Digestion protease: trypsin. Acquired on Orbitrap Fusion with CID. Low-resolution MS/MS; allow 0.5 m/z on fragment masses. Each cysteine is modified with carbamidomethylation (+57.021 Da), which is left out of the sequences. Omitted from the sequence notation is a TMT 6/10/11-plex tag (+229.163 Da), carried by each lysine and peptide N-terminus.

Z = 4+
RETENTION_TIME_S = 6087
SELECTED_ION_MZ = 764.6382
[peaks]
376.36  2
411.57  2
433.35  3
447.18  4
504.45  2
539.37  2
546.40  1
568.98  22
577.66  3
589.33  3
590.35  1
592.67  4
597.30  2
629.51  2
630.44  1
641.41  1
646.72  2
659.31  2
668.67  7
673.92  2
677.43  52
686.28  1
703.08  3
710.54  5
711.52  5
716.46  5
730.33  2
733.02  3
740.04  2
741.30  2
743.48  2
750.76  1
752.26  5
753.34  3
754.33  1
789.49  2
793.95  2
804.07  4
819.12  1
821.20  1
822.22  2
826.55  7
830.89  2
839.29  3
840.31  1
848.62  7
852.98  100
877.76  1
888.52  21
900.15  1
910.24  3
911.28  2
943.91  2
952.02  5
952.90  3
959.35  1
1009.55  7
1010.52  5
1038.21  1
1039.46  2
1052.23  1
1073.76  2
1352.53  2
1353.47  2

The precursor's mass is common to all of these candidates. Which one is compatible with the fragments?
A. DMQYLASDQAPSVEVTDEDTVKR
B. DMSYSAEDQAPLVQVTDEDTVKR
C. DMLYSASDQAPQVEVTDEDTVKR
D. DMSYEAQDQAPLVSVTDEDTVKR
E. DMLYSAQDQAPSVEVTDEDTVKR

E, which is DMLYSAQDQAPSVEVTDEDTVKR. Ion types: b and y; matched: 11 for A, 5 for B, 11 for C, 6 for D and 18 for E.

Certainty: 99%
Peaks accounted for: {"804.07": "y12 2+", "568.98": "y13 3+", "952.02": "y15 2+", "1009.55": "y16 2+", "589.33": "b3", "752.26": "b4", "839.29": "b5", "910.24": "b6", "590.35": "b3 iso1", "753.34": "b4 iso1", "840.31": "b5 iso1"}